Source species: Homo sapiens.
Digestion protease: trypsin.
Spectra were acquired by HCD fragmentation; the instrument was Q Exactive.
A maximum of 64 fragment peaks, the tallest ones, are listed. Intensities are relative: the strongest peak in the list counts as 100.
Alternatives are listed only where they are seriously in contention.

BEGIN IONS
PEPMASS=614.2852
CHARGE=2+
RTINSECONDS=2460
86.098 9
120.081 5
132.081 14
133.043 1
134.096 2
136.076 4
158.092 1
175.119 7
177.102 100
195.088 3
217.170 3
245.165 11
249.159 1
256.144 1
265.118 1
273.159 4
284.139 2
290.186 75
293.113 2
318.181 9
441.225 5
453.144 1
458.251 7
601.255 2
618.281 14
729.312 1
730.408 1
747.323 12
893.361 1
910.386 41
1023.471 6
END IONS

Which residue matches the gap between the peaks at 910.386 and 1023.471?
A difference of 113.085 is observed; it matches leucine or isoleucine (L/I), residue mass 113.084.

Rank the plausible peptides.
1. (+57.02)-FLYEC(+57.02)PWR, highly likely, 85%
2. anything else, less likely, 15%

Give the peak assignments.
175.119 y1; 458.251 y3; 618.281 y4; 747.323 y5; 910.386 y6; 1023.471 y7; 318.181 b2; 158.092 y1-NH3; 441.225 y3-NH3; 601.255 y4-NH3; 729.312 y5-H2O; 893.361 y6-NH3; 177.102 a1; 290.186 a2; 256.144 internal-PW-CO; 265.118 internal-YE-CO; 284.139 internal-PW; 293.113 internal-YE; 453.144 internal-YEC(+57.02); 86.098 immonium L/I; 120.081 immonium F; 133.043 immonium C(cam); 136.076 immonium Y

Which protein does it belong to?
Pyruvate carboxylase, mitochondrial (PC, P11498), residues 618 to 625.

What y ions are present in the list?
y1, y3, y4, y5, y6 and y7.